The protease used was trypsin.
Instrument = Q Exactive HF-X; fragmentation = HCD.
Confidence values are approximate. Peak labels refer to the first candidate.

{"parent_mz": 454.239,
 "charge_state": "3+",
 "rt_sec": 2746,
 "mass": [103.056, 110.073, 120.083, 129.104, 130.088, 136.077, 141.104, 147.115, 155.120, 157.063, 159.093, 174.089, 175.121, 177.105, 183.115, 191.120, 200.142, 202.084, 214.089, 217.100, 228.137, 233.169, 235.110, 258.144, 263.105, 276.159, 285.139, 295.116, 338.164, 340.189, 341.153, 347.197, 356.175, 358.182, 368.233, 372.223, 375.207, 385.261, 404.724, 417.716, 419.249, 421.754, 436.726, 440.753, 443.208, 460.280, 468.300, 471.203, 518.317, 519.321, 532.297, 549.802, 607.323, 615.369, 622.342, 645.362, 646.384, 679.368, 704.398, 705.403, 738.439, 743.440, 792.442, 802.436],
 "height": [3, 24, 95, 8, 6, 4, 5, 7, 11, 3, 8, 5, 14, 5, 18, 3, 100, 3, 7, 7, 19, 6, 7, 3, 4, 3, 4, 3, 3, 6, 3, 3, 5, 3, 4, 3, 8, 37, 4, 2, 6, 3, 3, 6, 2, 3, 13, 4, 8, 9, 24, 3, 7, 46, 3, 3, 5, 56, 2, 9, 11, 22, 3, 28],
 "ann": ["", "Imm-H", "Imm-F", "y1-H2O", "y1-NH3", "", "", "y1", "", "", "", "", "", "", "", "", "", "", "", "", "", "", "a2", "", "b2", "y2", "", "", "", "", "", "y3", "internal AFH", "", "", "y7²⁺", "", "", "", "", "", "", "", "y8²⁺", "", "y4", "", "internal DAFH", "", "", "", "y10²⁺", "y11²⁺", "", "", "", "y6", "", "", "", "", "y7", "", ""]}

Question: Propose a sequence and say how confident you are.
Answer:
  FDAFHPSVLAEK [0.90]
Another precursor seems to contribute: NLFM(ox)PIR, charge 2, m/z 453.75; its peaks: y1 175.121, b2 228.137, b3 375.207, y3 385.261, y4 532.297, y5 679.368